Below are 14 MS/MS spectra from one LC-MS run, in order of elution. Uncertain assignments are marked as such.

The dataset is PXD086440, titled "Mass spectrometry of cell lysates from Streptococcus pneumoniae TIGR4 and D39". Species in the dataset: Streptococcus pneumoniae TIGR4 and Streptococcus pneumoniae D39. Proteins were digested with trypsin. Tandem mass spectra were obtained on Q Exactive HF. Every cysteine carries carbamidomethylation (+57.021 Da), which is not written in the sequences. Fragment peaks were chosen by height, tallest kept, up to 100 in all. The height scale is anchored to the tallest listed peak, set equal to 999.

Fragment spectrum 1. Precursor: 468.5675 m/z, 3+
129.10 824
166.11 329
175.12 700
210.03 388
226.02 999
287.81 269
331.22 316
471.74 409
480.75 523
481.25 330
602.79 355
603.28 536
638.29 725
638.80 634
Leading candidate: KAISHEEM(+15.99)MRR
Posterior probability: 0.45
Competing matches: KAISHEEMM(+15.99)RR (prob. 0.25); KSISHEEMMRR (prob. 0.20)
Assignments (best match): 166.11 [y2++] | 175.12 [y1] | 331.22 [y2] | 602.79 [y9++] | 638.29 [y10++]

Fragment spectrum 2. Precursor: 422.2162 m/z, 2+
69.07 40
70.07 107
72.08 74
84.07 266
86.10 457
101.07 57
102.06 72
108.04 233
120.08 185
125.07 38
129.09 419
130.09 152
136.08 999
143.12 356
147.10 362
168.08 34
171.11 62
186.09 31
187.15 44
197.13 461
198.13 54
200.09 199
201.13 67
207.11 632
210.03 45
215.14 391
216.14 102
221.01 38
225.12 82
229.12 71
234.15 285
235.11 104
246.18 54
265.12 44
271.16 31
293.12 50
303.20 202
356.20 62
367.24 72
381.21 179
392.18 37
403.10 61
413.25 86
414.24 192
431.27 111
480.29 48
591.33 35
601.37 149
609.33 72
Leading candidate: AYEVFSK
Posterior probability: 0.95
Assignments: 72.08 [imm V] | 102.06 [imm E] | 120.08 [imm F] | 130.09 [y1-NH3] | 136.08 [imm Y] | 207.11 [a2] | 234.15 [y2] | 235.11 [b2] | 381.21 [y3] | 392.18 [int(YEV)] | 480.29 [y4] | 609.33 [y5]

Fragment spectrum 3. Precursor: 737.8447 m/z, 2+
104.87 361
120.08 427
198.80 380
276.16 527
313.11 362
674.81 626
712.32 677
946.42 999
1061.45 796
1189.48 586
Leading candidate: ATIQDSFSYGETR
Posterior probability: 0.90
Assignments: 120.08 [imm F] | 276.16 [y2] | 712.32 [y6] | 946.42 [y8] | 1061.45 [y9]

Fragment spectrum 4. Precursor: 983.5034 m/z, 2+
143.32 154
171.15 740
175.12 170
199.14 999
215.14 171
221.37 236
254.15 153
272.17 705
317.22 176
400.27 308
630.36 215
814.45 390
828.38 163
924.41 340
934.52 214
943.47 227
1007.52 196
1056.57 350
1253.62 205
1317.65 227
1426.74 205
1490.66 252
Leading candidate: VVITATNM(+15.99)LETM(+15.99)TEKPR
Posterior probability: 0.90
Assignments: 171.15 [a2] | 175.12 [y1] | 199.14 [b2] | 215.14 [int(IT)] | 272.17 [y2] | 400.27 [y3] | 630.36 [y5] | 814.45 [y7-CH4SO] | 1056.57 [y9-CH4SO] | 1317.65 [y11-CH4SO]

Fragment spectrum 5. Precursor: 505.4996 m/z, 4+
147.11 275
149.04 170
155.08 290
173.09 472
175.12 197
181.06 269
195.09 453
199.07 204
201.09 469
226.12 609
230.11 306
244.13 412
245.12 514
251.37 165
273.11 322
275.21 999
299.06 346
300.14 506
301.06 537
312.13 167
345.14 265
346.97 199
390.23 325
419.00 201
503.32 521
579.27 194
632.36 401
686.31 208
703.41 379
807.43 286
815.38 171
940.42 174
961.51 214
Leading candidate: TQDELDKEAEEVELDKK
Posterior probability: 0.90
Assignments: 147.11 [y1] | 230.11 [b2] | 275.21 [y2] | 345.14 [b3] | 390.23 [y3] | 503.32 [y4] | 632.36 [y5] | 815.38 [b14++]

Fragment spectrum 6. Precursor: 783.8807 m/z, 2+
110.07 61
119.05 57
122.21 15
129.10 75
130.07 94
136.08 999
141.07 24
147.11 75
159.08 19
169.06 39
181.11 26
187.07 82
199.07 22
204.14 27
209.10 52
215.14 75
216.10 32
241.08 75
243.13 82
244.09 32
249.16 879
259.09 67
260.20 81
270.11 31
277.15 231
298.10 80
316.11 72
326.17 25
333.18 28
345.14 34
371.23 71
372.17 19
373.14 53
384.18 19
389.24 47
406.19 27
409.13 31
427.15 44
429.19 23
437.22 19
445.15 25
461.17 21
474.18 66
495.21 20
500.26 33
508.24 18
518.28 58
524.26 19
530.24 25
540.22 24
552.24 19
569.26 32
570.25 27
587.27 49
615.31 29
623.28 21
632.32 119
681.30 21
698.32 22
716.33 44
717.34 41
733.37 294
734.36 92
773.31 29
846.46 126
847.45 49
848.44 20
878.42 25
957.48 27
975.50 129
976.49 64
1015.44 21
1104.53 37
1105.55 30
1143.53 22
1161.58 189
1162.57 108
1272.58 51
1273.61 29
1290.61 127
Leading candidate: YLEGEEITNEELK
Posterior probability: 0.99
Assignments: 129.10 [y1-H2O] | 136.08 [imm Y] | 147.11 [y1] | 159.08 [int(EG-CO)] | 169.06 [int(EG-H2O)] | 187.07 [int(EG)] | 215.14 [int(IT)] | 216.10 [int(TN)] | 241.08 [int(EE-H2O)] | 243.13 [int(LE)] | 249.16 [a2] | 259.09 [int(EE)] | 260.20 [y2] | 277.15 [b2] | 298.10 [int(EGE-H2O)] | 316.11 [int(EGE)] | 345.14 [int(TNE)] | 371.23 [y3-H2O] | 389.24 [y3] | 406.19 [b3] | 474.18 [int(TNEE)] | 500.26 [y4-H2O] | 518.28 [y4] | 615.31 [y5-NH3] | 632.32 [y5] | 733.37 [y6] | 846.46 [y7] | 957.48 [y8-H2O] | 975.50 [y8] | 1104.53 [y9] | 1161.58 [y10] | 1272.58 [y11-H2O] | 1290.61 [y11]

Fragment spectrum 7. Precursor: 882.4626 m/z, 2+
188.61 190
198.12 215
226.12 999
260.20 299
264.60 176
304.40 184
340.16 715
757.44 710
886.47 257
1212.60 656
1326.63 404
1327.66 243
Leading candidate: LVPQNPNDEPASELLK
Posterior probability: 0.90
Assignments: 198.12 [int(PQ-CO)] | 226.12 [int(PQ)] | 260.20 [y2] | 340.16 [int(PQN)] | 757.44 [y7] | 1212.60 [y11] | 1326.63 [y12]

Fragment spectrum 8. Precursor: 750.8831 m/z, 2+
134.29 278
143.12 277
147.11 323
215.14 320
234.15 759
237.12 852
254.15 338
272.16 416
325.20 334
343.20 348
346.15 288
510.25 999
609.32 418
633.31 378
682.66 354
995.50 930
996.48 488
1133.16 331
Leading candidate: AGITYSEGLVFESK
Posterior probability: 0.90
Assignments: 147.11 [y1] | 215.14 [int(IT)] | 234.15 [y2] | 343.20 [b4] | 346.15 [y3-NH3] | 510.25 [y4] | 609.32 [y5] | 995.50 [y9]

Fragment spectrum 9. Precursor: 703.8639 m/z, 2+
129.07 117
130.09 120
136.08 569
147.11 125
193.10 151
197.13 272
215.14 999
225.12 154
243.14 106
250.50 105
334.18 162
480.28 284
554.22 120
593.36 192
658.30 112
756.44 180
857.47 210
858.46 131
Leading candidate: EISGYTYIGYIK
Posterior probability: 0.99
Assignments: 130.09 [y1-NH3] | 136.08 [imm Y] | 147.11 [y1] | 215.14 [a2] | 225.12 [b2-H2O] | 243.14 [b2] | 334.18 [int(YIG)] | 480.28 [y4] | 593.36 [y5] | 756.44 [y6] | 857.47 [y7]

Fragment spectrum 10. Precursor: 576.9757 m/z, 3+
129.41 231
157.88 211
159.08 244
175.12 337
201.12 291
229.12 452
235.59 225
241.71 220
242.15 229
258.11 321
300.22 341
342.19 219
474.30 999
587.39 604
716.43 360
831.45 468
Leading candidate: LDAALQASQDELSVIR
Posterior probability: 0.90
Assignments: 159.08 [int(AS)] | 175.12 [y1] | 201.12 [a2] | 229.12 [b2] | 258.11 [int(DAA)] | 474.30 [y4] | 587.39 [y5] | 716.43 [y6] | 831.45 [y7]

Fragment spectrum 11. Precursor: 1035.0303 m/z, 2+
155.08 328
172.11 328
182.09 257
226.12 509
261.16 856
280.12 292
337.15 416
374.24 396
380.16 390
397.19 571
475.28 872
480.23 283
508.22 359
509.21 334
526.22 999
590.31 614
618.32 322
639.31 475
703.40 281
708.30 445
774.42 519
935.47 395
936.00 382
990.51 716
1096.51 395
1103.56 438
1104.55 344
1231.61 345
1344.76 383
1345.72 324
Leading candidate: QAPGAGNEIQLTDAIDTLNK
Posterior probability: 0.90
Assignments: 155.08 [int(PG)] | 172.11 [a2] | 182.09 [b2-H2O] | 226.12 [int(APG)] | 261.16 [y2] | 337.15 [b4-NH3] | 374.24 [y3] | 397.19 [int(PGAGN)] | 475.28 [y4] | 590.31 [y5] | 703.40 [y6] | 708.30 [b8-NH3] | 774.42 [y7] | 935.47 [y18++] | 990.51 [y9] | 1344.76 [y12]

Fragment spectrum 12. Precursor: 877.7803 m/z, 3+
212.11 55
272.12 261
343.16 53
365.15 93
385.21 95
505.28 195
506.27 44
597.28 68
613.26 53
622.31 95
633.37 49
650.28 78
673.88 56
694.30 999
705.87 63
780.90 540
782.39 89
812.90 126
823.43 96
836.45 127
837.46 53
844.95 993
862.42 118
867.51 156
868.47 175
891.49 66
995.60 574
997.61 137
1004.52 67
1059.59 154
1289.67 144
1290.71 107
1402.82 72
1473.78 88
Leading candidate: GDVLMTPNGSWAITAINEQKPNFK
Posterior probability: 0.90
Assignments: 272.12 [b3] | 385.21 [b4] | 505.28 [y4] | 633.37 [y5] | 1004.52 [y8] | 1289.67 [y11] | 1473.78 [y13]

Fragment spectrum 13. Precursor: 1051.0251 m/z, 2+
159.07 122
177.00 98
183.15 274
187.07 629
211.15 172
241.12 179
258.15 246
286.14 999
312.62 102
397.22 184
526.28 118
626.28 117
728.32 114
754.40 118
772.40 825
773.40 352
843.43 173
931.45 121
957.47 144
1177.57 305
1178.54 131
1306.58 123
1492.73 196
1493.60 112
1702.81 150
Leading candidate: DAVIPIWEGYNAPGGWVEK
Posterior probability: 0.90
Assignments: 183.15 [int(IP-CO)] | 187.07 [b2] | 211.15 [int(IP)] | 258.15 [a3] | 286.14 [b3] | 772.40 [y7] | 843.43 [y8] | 957.47 [y9] | 1177.57 [y11] | 1702.81 [y15]

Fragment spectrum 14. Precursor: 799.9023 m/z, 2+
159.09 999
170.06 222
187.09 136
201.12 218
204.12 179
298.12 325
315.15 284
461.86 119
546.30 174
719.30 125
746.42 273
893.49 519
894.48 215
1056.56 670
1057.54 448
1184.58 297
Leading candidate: DIWQYFTVNTGVR
Posterior probability: 0.90
Assignments: 159.09 [imm W] | 201.12 [a2] | 315.15 [int(WQ)] | 546.30 [y5] | 746.42 [y7] | 893.49 [y8] | 1056.56 [y9]